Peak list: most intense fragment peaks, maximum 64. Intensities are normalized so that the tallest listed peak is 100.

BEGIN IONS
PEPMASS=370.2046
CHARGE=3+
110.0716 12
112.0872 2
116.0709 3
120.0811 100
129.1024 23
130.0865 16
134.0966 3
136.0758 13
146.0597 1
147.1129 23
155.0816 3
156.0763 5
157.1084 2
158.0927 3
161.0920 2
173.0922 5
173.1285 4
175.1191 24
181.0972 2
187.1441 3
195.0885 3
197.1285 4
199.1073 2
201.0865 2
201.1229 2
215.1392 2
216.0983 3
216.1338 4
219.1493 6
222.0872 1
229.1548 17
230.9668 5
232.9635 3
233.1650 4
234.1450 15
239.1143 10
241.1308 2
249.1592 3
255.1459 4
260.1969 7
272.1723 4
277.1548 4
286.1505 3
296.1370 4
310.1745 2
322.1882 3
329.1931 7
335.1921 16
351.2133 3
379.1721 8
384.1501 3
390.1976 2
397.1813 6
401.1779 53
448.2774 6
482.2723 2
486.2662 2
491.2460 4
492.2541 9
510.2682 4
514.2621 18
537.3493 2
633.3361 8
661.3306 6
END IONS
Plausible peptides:
  REDLFITSK	50%
  REDIFITSK	50%
The sequence fits with Ile and with Leu.
Measured neutral mass: 1107.592 Da
Labelled peaks, assuming the first:
147.1129 → y1
234.1450 → y2
335.1921 → y3
448.2774 → y4
286.1505 → b2
401.1779 → b3
514.2621 → b4
661.3306 → b5
129.1024 → y1-H2O
130.0865 → y1-NH3
216.1338 → y2-H2O
384.1501 → b3-NH3
486.2662 → a4
633.3361 → a5
187.1441 → int IT-CO
197.1285 → int IT-H2O
215.1392 → int IT
112.0872 → R-NH3 immonium
120.0811 → F immonium

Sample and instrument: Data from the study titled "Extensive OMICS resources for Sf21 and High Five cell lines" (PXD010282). The study's record names Spodoptera frugiperda and Trichoplusia ni. Conditions of this sample: strain: Sf21; material: cells; extract: tryptic peptides, high pH reversed-phase prefractionated; method: MaxQuant Andromeda peak list, HCD FTMS. Cleaved with trypsin. Fragment m/z values are singly charged equivalents where a charge could be assigned, and as recorded otherwise.